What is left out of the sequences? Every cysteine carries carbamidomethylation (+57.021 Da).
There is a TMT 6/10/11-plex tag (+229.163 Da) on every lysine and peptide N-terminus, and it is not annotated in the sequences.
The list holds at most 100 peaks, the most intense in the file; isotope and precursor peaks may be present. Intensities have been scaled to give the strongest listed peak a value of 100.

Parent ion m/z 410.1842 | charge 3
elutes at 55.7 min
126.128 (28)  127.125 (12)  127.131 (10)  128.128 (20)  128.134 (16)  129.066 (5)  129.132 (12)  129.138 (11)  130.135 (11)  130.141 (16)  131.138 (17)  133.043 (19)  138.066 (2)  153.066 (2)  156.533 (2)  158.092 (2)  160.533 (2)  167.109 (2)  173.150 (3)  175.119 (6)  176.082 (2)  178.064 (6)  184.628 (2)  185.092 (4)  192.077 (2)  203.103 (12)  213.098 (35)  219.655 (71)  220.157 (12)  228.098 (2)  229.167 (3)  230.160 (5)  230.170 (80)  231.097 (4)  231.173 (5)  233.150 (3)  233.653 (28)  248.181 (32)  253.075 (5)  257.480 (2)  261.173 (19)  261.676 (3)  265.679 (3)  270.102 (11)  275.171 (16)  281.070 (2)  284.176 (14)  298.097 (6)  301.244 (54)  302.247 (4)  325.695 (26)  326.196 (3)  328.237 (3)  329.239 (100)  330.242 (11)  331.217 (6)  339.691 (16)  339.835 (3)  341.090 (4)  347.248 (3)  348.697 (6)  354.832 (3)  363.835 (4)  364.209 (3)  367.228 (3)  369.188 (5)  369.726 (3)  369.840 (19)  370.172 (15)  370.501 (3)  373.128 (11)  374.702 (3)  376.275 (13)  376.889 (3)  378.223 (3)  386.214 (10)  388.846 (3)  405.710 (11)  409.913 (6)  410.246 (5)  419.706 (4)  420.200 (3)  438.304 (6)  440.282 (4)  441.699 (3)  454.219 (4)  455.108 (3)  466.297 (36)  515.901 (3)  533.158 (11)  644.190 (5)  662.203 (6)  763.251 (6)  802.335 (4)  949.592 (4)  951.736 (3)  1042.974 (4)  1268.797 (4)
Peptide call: VHTECCHG (0.99)
Modifications: only the fixed ones
Formula: C46[13C]4H78N15[15N]O16S2
Error: -1.6 ppm
Backbone bonds with an ion: 6 of 7
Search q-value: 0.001
From protein: Albumin (ALB, P02768)
Organism: Homo sapiens
Order not shown by the fragments: H7-G8
Marked peaks:
213.098 y2
373.128 y3
533.158 y4
662.203 y5
763.251 y6
329.239 b1
466.297 b2
233.653 b2++
284.176 b3++
348.697 b4++
644.190 y5-H2O
275.171 b3-H2O++
339.691 b4-H2O++
419.706 b5-H2O++
301.244 a1
438.304 a2
203.103 internal-TE-CO
231.097 internal-TE
270.102 internal-CH-CO
298.097 internal-CH
133.043 immonium C(cam)
230.170 whole tag
126.128 tag reporter
127.125 tag reporter
127.131 tag reporter
128.128 tag reporter
128.134 tag reporter
129.132 tag reporter
129.138 tag reporter
130.135 tag reporter
130.141 tag reporter
131.138 tag reporter
231.173 whole tag 13C
302.247 a1 13C
330.242 b1 13C

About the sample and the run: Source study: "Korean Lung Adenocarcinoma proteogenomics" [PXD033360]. Material from Homo sapiens was analysed. The sample: material: lung tissue; clinical group: never-smoker lung adenocarcinoma without EGFR or ALK alteration; extract: tryptic peptides, high-pH reversed-phase fraction, global proteome; fraction: 19. The peptides come from proteins digested with trypsin. The instrument was Q Exactive, and the fragmentation method was HCD.